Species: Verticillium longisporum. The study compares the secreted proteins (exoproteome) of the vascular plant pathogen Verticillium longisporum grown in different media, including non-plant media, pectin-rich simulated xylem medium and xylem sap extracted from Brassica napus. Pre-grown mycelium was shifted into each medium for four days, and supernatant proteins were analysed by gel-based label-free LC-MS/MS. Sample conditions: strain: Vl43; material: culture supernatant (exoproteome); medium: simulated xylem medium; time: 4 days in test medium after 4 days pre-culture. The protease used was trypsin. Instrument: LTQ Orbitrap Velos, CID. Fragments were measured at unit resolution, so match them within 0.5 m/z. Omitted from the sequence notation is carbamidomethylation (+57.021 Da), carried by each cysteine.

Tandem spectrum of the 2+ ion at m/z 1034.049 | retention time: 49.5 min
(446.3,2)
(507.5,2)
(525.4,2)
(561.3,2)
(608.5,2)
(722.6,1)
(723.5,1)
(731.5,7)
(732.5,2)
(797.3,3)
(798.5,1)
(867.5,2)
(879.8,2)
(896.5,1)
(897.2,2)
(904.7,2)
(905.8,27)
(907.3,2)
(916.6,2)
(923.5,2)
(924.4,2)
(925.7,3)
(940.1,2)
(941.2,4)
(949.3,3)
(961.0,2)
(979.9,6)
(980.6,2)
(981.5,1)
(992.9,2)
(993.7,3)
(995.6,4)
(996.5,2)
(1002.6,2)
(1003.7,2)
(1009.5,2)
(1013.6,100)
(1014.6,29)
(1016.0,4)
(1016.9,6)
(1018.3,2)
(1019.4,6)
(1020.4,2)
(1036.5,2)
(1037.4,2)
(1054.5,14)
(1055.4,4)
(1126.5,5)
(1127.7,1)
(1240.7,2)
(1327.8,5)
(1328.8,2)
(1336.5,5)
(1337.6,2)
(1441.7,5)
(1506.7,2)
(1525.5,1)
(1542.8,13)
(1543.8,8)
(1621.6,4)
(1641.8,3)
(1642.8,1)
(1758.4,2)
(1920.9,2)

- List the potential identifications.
  IGSPAVTNSNIPGQGLDWLK, 99%

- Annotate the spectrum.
  y4 561.3
y6 731.5
y8 916.6
y9 1013.6
y10 1126.5
y11 1240.7
y12 1327.8
y13 1441.7
y14 1542.8
y15 1641.8
y17++ 905.8
y18++ 949.3
b6 525.4
b11 1054.5
b14 1336.5
b16 1506.7
b17 1621.6
y9-H2O 995.6
y18-H2O++ 940.1
b10-H2O 923.5
b10-NH3 924.4
y6 13C 732.5
y9 13C 1014.6
b11 13C 1055.4
y10 13C 1127.7
y12 13C 1328.8
b14 13C 1337.6
y14 13C 1543.8
y15 13C 1642.8